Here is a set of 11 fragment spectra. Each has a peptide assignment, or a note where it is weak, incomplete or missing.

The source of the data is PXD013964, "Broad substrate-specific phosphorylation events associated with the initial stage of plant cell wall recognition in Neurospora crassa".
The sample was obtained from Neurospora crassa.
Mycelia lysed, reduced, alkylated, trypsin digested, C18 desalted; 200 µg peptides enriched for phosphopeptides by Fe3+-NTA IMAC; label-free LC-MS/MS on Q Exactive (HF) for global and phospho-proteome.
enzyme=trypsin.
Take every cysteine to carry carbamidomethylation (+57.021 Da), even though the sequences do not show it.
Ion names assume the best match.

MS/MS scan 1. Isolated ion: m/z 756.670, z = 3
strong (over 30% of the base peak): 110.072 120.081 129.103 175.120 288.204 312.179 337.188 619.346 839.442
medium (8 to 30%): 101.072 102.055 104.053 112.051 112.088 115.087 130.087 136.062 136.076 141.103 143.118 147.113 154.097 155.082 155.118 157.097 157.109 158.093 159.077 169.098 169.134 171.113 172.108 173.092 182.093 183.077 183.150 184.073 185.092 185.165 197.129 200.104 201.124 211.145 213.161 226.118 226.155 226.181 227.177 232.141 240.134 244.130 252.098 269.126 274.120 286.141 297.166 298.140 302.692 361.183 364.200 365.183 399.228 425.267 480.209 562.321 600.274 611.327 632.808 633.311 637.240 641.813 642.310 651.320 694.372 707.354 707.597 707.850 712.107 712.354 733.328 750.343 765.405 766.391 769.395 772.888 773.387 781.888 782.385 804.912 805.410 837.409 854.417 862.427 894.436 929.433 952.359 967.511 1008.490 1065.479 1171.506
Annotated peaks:
- 175.120: y1
- 288.204: y2
- 611.327: y5
- 637.240: b7
- 750.343: b8
- 1065.479: b11
- 157.109: y1-H2O
- 158.093: y1-NH3
- 765.405: y7-CH4SO
- 1008.490: y9-CH4SO
- 297.166: b3-H3PO4
- 854.417: b10-H3PO4
- 967.511: b11-H3PO4
- 102.055: immonium E
- 104.053: immonium M
- 110.072: immonium H
- 112.088: immonium R-NH3
Best match: RGT(+79.97)AGGGLSDLMNEAM(+15.99)AHDLR, possible / RGT(+79.97)AGGGLSDLM(+15.99)NEAMAHDLR, unlikely / RGTAGGGLS(+79.97)DLMNEAM(+15.99)AHDLR, unlikely
Neutral mass: 2266.988 Da

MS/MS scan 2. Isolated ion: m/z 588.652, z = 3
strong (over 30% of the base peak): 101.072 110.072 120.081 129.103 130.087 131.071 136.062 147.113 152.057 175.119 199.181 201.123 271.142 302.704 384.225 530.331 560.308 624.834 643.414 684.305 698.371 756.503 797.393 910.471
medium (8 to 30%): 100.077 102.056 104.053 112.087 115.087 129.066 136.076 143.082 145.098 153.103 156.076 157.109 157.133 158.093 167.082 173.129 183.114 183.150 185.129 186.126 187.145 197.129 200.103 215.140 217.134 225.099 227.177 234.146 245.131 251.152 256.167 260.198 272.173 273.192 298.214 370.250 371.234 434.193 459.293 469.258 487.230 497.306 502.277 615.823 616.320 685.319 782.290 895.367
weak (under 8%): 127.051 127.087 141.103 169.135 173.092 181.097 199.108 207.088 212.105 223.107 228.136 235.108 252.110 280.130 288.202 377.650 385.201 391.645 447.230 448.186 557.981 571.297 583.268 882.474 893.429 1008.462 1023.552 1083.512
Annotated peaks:
- 147.113: y1
- 260.198: y2
- 459.293: y4
- 530.331: y5
- 643.414: y6
- 756.503: y7
- 782.290: b6
- 391.645: b6 2+
- 895.367: b7
- 448.186: b7 2+
- 1008.462: b8
- 129.103: y1-H2O
- 130.087: y1-NH3
- 371.234: y3-NH3
- 684.305: b6-H3PO4
- 797.393: b7-H3PO4
- 910.471: b8-H3PO4
- 1023.552: b9-H3PO4
- 882.474: prec 2+
- 256.167: internal-LAA
- 271.142: internal-AAQ
- 298.214: internal-LLA
- 384.225: internal-LAAQ
- 487.230: internal-SRNE
- 101.072: immonium Q
- 102.056: immonium E
- 112.087: immonium R-NH3
Best match: T(+79.97)NSRNELLLLAAQIK, possible / TNS(+79.97)RNELLLLAAQIK, possible
Neutral mass: 1762.934 Da

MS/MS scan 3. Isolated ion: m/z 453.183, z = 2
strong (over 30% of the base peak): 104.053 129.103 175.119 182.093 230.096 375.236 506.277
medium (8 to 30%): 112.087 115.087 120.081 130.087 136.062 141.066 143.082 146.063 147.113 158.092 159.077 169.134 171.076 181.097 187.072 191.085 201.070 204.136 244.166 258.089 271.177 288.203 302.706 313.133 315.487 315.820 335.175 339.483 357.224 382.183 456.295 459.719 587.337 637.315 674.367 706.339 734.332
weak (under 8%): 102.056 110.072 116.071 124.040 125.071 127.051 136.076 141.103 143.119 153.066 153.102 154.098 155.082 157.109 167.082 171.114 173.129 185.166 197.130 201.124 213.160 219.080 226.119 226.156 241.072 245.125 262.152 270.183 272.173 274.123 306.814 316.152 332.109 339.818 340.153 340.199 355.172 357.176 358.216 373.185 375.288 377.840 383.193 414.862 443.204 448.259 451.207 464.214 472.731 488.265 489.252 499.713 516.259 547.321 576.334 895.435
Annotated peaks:
- 175.119: y1
- 288.203: y2
- 375.236: y3
- 506.277: y4
- 637.315: y5
- 157.109: y1-H2O
- 158.092: y1-NH3
- 271.177: y2-NH3
- 357.224: y3-H2O
- 488.265: y4-H2O
- 489.252: y4-NH3
- 245.125: y4-NH3 2+
- 706.339: y6-H3PO4
- 171.076: b2-H3PO4
- 104.053: immonium M
- 112.087: immonium R-NH3
Best match: TS(+79.97)MMSLR, probable / T(+79.97)SMMSLR, unlikely
Neutral mass: 904.351 Da

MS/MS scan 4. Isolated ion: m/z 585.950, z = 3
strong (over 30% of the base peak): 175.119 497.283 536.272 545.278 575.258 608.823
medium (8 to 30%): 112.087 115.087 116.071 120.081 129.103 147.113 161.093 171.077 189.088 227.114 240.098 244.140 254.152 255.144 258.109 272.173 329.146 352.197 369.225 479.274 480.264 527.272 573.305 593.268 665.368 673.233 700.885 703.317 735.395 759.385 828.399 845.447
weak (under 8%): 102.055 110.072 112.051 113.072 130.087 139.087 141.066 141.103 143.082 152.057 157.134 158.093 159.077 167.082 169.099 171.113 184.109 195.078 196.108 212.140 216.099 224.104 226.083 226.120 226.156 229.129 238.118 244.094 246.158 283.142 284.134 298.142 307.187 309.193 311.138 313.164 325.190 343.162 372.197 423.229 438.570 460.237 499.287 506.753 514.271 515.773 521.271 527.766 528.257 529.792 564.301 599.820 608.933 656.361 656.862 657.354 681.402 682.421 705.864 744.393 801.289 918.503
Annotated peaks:
- 175.119: y1
- 246.158: y2
- 845.447: y9
- 423.229: y9 2+
- 529.792: y11 2+
- 573.305: y12 2+
- 608.823: y13 2+
- 665.368: y14 2+
- 700.885: y15 2+
- 189.088: b2
- 158.093: y1-NH3
- 229.129: y2-NH3
- 521.271: y11-NH3 2+
- 564.301: y12-H2O 2+
- 599.820: y13-H2O 2+
- 656.361: y14-H2O 2+
- 656.862: y14-NH3 2+
- 735.395: y16-H3PO4 2+
- 171.077: b2-H2O
- 258.109: b3-H3PO4
- 329.146: b4-H3PO4
- 575.258: b12-NH3 2+
- 161.093: a2
- 216.099: internal-ASG
- 343.162: internal-PGTS
- 372.197: internal-ASGR
- 112.087: immonium R-NH3
Best match: STS(+79.97)AIASGRPGTSSAVAR, probable
Neutral mass: 1754.828 Da

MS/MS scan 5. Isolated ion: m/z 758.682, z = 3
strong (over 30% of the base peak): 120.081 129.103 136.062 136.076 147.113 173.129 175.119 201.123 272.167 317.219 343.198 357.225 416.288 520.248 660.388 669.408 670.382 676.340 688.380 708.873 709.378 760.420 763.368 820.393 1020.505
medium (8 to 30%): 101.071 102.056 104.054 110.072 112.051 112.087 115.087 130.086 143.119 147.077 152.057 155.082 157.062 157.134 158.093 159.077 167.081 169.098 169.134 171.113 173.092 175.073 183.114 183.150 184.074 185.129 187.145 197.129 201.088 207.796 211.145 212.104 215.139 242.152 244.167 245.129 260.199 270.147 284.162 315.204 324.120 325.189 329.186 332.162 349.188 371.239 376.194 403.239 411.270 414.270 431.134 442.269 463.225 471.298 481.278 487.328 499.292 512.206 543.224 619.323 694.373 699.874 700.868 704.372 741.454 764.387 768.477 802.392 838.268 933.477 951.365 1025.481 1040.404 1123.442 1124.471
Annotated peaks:
- 175.119: y1
- 376.194: y4
- 463.225: y5
- 520.248: y6
- 619.323: y7
- 676.340: y8
- 763.368: y9
- 820.393: y10
- 933.477: y11
- 1020.505: y12
- 1040.404: b10
- 158.093: y1-NH3
- 543.224: b5-H3PO4
- 838.268: b8-H2O
- 951.365: b9-H2O
- 1123.442: b11-H2O
- 343.198: internal-ASLA
- 112.087: immonium R-NH3
Best match: DRS(+79.97)DSGASLATLSLGSGVGSGSGR, possible / DRSDS(+79.97)GASLATLSLGSGVGSGSGR, possible / DRSDSGAS(+79.97)LATLSLGSGVGSGSGR, unlikely
Neutral mass: 2273.024 Da

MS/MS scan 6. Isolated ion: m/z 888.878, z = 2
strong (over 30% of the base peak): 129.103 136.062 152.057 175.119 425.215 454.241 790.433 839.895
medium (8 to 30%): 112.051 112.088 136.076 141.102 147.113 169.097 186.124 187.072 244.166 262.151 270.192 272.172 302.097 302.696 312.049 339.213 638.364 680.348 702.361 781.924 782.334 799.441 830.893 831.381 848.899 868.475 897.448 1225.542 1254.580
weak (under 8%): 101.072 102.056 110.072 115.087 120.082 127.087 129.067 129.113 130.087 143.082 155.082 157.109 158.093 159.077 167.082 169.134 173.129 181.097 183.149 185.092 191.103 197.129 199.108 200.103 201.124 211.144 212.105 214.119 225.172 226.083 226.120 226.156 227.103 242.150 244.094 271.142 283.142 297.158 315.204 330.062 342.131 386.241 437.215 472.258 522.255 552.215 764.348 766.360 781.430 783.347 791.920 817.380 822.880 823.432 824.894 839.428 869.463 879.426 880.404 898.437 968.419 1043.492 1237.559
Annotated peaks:
- 175.119: y1
- 262.151: y2
- 425.215: y3
- 782.334: y6
- 968.419: y8
- 1225.542: y11
- 270.192: b2
- 552.215: b4
- 880.404: b8
- 157.109: y1-H2O
- 158.093: y1-NH3
- 339.213: b3-H3PO4
- 454.241: b4-H3PO4
- 897.448: b9-H3PO4
- 1254.580: b12-H3PO4
- 129.113: a1
- 839.895: prec-H3PO4 2+
- 101.072: immonium Q
- 112.088: immonium R-NH3
- 136.076: immonium Y
Best match: RLS(+79.97)DGSIADNQDYSR, confident
Neutral mass: 1775.741 Da

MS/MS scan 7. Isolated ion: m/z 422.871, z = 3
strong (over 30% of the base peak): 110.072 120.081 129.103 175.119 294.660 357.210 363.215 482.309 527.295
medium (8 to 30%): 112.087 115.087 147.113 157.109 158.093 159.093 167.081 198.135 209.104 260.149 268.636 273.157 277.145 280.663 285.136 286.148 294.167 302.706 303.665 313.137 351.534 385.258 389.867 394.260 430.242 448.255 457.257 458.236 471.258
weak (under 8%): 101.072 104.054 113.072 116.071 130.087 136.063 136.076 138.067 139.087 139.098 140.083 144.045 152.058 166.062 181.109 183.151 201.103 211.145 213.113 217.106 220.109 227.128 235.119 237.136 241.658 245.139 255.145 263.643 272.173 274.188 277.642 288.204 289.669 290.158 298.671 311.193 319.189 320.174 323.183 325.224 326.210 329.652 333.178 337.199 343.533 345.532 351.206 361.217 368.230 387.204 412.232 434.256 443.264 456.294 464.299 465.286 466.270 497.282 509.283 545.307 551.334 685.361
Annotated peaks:
- 175.119: y1
- 274.188: y2
- 361.217: y3
- 448.255: y4
- 545.307: y5
- 273.157: y5 2+
- 337.199: b3
- 157.109: y1-H2O
- 158.093: y1-NH3
- 430.242: y4-H2O
- 527.295: y5-H2O
- 685.361: y7-H3PO4
- 319.189: b3-H2O
- 320.174: b3-NH3
- 277.145: b5-H3PO4 2+
- 110.072: immonium H
- 112.087: immonium R-NH3
- 120.081: immonium F
Best match: KAHFS(+79.97)APSSVR, probable
Neutral mass: 1265.591 Da

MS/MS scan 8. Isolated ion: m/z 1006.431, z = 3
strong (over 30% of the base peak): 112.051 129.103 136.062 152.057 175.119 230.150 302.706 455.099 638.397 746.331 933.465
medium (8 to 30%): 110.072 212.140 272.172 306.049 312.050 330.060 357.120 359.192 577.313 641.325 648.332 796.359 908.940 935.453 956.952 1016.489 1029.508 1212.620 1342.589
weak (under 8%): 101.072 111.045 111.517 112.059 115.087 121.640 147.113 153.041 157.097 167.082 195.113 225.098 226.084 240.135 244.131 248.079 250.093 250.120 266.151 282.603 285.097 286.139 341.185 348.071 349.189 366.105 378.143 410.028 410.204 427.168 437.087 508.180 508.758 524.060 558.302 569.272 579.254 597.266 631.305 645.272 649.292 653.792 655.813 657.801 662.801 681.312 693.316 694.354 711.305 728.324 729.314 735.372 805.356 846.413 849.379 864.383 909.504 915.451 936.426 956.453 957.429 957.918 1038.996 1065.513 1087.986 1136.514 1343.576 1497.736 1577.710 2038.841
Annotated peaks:
- 175.119: y1
- 648.332: y6
- 933.465: y9
- 230.150: b2
- 359.192: b3
- 631.305: b6
- 746.331: b7
- 1342.589: b13
- 915.451: y9-H2O
- 508.758: y10-H3PO4 2+
- 1212.620: y12-H3PO4
- 1577.710: y15-H3PO4
- 212.140: b2-H2O
- 341.185: b3-H2O
- 728.324: b7-H2O
- 805.356: b16-H3PO4 2+
- 286.139: internal-PTS
- 366.105: internal-PTS(+79.97)
- 378.143: internal-PVT(+79.97)
- 597.266: internal-PSSTSH
- 110.072: immonium H
Best match: TKEGNTDPSSTSHPTS(+79.97)PVT(+79.97)PTSASSLDR, likely / TKEGNTDPSSTSHPT(+79.97)SPVT(+79.97)PTSASSLDR, unlikely
Neutral mass: 3016.271 Da

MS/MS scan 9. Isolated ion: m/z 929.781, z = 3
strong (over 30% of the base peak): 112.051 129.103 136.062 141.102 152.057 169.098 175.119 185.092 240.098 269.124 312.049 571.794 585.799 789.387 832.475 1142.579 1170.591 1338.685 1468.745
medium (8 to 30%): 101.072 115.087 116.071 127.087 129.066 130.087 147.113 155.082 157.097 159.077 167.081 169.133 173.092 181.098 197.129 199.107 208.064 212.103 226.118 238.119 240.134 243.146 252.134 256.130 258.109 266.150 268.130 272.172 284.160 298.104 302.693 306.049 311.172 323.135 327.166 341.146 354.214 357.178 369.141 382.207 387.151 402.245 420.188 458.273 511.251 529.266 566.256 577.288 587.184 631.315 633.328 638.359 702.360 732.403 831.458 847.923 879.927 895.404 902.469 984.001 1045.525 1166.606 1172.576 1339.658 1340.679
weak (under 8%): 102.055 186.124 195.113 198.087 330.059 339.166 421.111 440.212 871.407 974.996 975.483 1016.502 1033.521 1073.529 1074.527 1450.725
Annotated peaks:
- 175.119: y1
- 633.328: y7
- 732.403: y8
- 1045.525: y11
- 1142.579: y12
- 571.794: y12 2+
- 1468.745: y16
- 984.001: y23 2+
- 1033.521: y24 2+
- 258.109: b2
- 1450.725: y16-H2O
- 974.996: y23-H2O 2+
- 975.483: y23-NH3 2+
- 1166.606: y27-NH3 2+
- 240.098: b2-H2O
- 341.146: b3-H3PO4
- 421.111: b3-H2O
- 102.055: a1
- 101.072: immonium Q
Best match: EQT(+79.97)PSVVGAGAGGKPGTAPPSEVGGSTVGR, likely / EQTPS(+79.97)VVGAGAGGKPGTAPPSEVGGSTVGR, unlikely
Neutral mass: 2786.321 Da

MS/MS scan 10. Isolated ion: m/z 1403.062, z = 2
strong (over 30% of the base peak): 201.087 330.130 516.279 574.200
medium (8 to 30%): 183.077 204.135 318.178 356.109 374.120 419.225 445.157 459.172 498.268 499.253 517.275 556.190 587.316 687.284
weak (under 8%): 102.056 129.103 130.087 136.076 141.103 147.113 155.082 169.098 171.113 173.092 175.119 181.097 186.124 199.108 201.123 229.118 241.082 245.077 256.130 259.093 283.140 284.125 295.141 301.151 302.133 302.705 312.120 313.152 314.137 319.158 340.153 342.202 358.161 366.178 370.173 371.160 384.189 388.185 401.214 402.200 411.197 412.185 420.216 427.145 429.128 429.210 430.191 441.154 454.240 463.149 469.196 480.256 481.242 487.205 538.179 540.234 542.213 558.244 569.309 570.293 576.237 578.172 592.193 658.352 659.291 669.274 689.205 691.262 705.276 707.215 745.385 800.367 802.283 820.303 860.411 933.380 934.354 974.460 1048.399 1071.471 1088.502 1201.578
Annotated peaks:
- 147.113: y1
- 204.135: y2
- 318.178: y3
- 419.225: y4
- 516.279: y5
- 587.316: y6
- 658.352: y7
- 745.385: y8
- 860.411: y9
- 974.460: y10
- 1088.502: y11
- 1201.578: y12
- 201.087: b2
- 330.130: b3
- 459.172: b4
- 574.200: b5
- 687.284: b6
- 800.367: b7
- 129.103: y1-H2O
- 130.087: y1-NH3
- 186.124: y2-H2O
- 301.151: y3-NH3
- 401.214: y4-H2O
- 402.200: y4-NH3
- 498.268: y5-H2O
- 499.253: y5-NH3
- 569.309: y6-H2O
- 570.293: y6-NH3
- 1071.471: y11-NH3
- 183.077: b2-H2O
- 312.120: b3-H2O
- 556.190: b5-H2O
- 669.274: b6-H2O
- 102.056: a1
- 173.092: a2
- 302.133: a3
- 659.291: a6
- 141.103: internal-AP-CO
- 169.098: internal-AP
- 171.113: internal-PT-CO
- 181.097: internal-PT-H2O
- 199.108: internal-PT
- 201.123: internal-DL-CO
- 229.118: internal-DL
- 241.082: internal-EE-H2O
- 245.077: internal-ED
- 259.093: internal-EE
- 295.141: internal-PTN-H2O
- 313.152: internal-PTN
- 340.153: internal-EDL-H2O
- 342.202: internal-DLI
- 356.109: internal-EED-H2O
- 358.161: internal-EDL
- 370.173: internal-PTNG
- 374.120: internal-EED
- 384.189: internal-APTN
- 445.157: internal-AEED
- 487.205: internal-EEDL
- 136.076: immonium Y
Best match: (+42.01)-SAEEDLIDYS(+79.97)DDELNNDSAAPTNGK, likely / (+42.01)-SAEEDLIDY(+79.97)SDDELNNDSAAPTNGK, unlikely
Neutral mass: 2804.109 Da

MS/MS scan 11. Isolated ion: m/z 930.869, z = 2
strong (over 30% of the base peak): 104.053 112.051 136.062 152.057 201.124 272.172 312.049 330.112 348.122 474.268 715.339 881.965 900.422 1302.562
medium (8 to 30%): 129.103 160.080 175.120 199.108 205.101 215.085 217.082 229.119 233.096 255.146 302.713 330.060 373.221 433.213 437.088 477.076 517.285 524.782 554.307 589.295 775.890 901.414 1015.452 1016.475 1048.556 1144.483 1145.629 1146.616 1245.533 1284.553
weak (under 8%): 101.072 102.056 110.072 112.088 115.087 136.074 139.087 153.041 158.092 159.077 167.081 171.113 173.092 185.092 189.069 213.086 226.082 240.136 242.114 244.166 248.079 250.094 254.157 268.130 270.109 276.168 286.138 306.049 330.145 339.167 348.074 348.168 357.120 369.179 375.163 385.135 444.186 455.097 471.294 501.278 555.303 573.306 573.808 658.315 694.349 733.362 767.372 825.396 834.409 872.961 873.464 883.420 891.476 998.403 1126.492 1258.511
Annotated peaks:
- 175.120: y1
- 272.172: y2
- 373.221: y3
- 474.268: y4
- 589.295: y5
- 998.403: y9
- 233.096: b2
- 348.122: b3
- 158.092: y1-NH3
- 255.146: y2-NH3
- 658.315: y6-H3PO4
- 715.339: y7-H3PO4
- 900.422: y9-H3PO4
- 1015.452: y10-H3PO4
- 1144.483: y11-H3PO4
- 1245.533: y12-H3PO4
- 1302.562: y13-H3PO4
- 215.085: b2-H2O
- 330.112: b3-H2O
- 205.101: a2
- 286.138: internal-DIG
- 101.072: immonium Q
- 102.056: immonium E
- 104.053: immonium M
- 112.088: immonium R-NH3
Best match: MTDIGTEDGQGS(+79.97)DTTPR, confident
Neutral mass: 1859.723 Da